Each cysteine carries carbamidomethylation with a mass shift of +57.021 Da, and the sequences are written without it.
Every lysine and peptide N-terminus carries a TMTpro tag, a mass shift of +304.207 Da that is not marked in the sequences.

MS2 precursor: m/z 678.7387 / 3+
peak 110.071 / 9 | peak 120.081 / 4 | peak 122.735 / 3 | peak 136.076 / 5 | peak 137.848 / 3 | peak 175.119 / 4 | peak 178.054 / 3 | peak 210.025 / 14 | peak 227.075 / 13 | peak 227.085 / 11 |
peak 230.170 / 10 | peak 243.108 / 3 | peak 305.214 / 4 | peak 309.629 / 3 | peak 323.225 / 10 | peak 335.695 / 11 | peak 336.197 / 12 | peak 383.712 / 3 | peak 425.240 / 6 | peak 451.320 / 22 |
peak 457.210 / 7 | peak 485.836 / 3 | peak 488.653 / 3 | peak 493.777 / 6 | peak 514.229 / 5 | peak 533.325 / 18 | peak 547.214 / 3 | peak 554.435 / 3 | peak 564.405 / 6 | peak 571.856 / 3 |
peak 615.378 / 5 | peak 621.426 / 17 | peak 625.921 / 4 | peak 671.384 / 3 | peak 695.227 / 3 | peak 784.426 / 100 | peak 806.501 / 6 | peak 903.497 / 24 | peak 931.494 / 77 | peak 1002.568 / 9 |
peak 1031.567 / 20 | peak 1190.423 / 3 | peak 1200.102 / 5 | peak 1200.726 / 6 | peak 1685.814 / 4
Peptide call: IDHNFVVVNAGLK - near certain, 99%
PTMs: only the fixed ones
Elemental formula: C81[13C]14H154N20[15N]4O24
Calculated monoisotopic mass: 2033.1919 Da
Mass error: +1.2 ppm
Bond coverage: 8 of 12
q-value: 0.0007
Order taken from the database: I1-D2, N9-A10
Peak labels: b4 784.426, b5 931.494, a5 903.497, y1 451.320, b2 533.325, y3 621.426, b3++ 335.695, immonium H 110.071, y2 564.405, y5 806.501, immonium F 120.081, intact tag 305.214, internal NAG 243.108, b4-H2O++ 383.712

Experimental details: Proteolysis: trypsin. The mass spectrometer was Orbitrap Exploris 480. Processing: isotope clusters collapsed and converted to charge 1; other peaks left as measured.